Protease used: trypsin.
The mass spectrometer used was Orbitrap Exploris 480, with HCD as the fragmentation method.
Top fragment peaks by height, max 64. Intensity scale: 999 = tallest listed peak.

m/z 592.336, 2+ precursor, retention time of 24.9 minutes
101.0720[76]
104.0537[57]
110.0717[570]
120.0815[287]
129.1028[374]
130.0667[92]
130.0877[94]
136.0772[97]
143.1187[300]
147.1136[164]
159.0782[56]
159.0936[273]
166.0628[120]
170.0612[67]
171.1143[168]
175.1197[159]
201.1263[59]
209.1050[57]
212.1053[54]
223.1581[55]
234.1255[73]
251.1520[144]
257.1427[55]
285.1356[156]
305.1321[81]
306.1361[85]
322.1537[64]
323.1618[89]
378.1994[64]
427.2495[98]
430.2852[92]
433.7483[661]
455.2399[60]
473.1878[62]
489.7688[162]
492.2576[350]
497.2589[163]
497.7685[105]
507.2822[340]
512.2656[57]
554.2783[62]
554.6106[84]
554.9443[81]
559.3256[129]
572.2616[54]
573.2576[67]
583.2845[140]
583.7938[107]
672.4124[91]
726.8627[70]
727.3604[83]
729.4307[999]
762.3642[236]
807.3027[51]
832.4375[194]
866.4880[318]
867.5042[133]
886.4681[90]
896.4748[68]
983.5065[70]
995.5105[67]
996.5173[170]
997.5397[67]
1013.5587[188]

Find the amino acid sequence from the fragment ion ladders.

For the precursor at m/z 592.336 in charge state 2+, the neutral mass is 1182.657 Da.

y ladder, read from the C-terminal end, beginning with water plus a proton (19.018):
y1 175.1197: +156.1019 = R
y 430.2852: +255.1655 = tentatively R + V, order unknown
y 559.3256: +129.0404 = E
y 672.4124: +113.0868 = L/I
y 729.4307: +57.0183 = G
y 866.4880: +137.0573 = H
y 1013.5587: +147.0707 = F
From the last y ion up to MH+: 170.11 = tentatively A + V, or G + L/I, order unknown

b series, N-terminal residue first, counted from a proton (1.007):
b2 171.1143: +170.1070 = tentatively A + V, or G + L/I, order unknown
b4 455.2399: +284.1256 = tentatively F + H, order unknown
b5 512.2656: +57.0257 = G
b 896.4748: +384.2092 = an unread stretch
Going from the last b ion to the whole peptide (MH+ minus water): 269.18 = tentatively L/I + R, order unknown

Between the cleavages of b 896.4748 and y 430.2852, by the precursor mass: 142.09 = tentatively A + A
Between the cleavages of b 896.4748 and y 175.1197, by the precursor mass: 113.08 = L/I

Reading, N- to C-terminus: [170.1070 Da]FHGLE[142.09 Da]LR (unresolved stretches are given as masses). Any L could be I.

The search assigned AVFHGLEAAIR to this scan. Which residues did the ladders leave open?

170.1070 = AV (calculated 170.106)
142.09 = AA (calculated 142.074)
Calculated mass 1182.651 Da; observed 1182.657 Da.

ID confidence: 99%
Identified fragments: [(175.12, "y(1)"), (430.29, "y(4)"), (559.33, "y(5)"), (672.41, "y(6)"), (729.43, "y(7)"), (866.49, "y(8)"), (433.75, "y(8)++"), (1013.56, "y(9)"), (507.28, "y(9)++"), (171.11, "b(2)"), (455.24, "b(4)"), (512.27, "b(5)"), (896.47, "b(9)"), (996.52, "y(9)-NH3"), (143.12, "a(2)"), (427.25, "a(4)"), (257.14, "FH-CO internal"), (285.14, "FH internal"), (110.07, "imm(H)"), (120.08, "imm(F)")]